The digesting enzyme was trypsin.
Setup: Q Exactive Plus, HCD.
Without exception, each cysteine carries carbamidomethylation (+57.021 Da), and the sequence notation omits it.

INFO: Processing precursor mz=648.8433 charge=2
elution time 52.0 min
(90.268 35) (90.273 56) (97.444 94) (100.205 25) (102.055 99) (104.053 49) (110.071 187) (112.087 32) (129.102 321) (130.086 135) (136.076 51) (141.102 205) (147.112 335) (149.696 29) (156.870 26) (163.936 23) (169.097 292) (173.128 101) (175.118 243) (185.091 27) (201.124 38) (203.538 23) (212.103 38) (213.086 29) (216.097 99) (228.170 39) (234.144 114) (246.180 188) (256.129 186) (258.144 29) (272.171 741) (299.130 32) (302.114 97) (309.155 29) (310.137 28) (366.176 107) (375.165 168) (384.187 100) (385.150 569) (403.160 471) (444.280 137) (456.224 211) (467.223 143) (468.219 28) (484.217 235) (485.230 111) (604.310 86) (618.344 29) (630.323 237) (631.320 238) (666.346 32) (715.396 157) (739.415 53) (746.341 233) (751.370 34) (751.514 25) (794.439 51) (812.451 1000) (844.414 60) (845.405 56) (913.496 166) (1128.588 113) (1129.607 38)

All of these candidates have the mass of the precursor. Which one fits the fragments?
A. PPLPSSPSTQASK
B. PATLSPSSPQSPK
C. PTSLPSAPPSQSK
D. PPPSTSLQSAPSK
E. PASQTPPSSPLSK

Choice E (PASQTPPSSPLSK). Matched b and y ions: 2 for A, 3 for B, 2 for C, 2 for D and 12 for E.

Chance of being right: 0.99
Peak identities: 129.102 is y1-H2O+; 130.086 is y1-NH3+; 141.102 is a2+; 147.112 is y1+; 169.097 is b2+; 234.144 is y2+; 256.129 is b3+; 366.176 is b4-H2O+; 384.187 is b4+; 444.280 is y4+; 467.223 is b5-H2O+; 485.230 is b5+; 618.344 is y6+; 715.396 is y7+; 794.439 is y8-H2O+; 812.451 is y8+; 913.496 is y9+; 1128.588 is y11+